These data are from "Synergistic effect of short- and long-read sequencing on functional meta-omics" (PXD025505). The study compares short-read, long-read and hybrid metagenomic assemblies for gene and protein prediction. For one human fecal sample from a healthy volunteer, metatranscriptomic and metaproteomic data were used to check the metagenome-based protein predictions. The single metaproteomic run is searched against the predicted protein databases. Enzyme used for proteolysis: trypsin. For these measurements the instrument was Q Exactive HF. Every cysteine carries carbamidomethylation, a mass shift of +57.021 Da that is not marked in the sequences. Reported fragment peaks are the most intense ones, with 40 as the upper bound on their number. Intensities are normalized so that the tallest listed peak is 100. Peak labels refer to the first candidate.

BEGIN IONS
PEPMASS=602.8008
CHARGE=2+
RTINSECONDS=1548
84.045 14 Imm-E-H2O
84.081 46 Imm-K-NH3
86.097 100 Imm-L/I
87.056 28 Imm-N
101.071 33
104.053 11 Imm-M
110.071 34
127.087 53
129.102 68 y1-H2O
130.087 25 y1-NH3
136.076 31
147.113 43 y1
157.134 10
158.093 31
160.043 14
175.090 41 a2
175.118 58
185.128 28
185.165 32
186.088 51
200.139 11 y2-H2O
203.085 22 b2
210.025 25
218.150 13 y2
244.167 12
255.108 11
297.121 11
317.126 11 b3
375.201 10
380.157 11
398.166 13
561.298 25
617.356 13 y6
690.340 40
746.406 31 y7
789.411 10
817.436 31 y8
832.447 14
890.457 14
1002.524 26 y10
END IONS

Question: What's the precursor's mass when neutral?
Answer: Subtract 1.00728 from the m/z and multiply the result by 2: 1203.587 Da.

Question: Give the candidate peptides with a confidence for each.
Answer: AMNAAETNAIAK
Assignment confidence: 0.99

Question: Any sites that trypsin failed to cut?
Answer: Zero missed sites.

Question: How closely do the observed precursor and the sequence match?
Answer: A theoretical m/z of 602.8032 puts the error at -3.9 ppm.

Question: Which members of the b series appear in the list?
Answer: b2 and b3.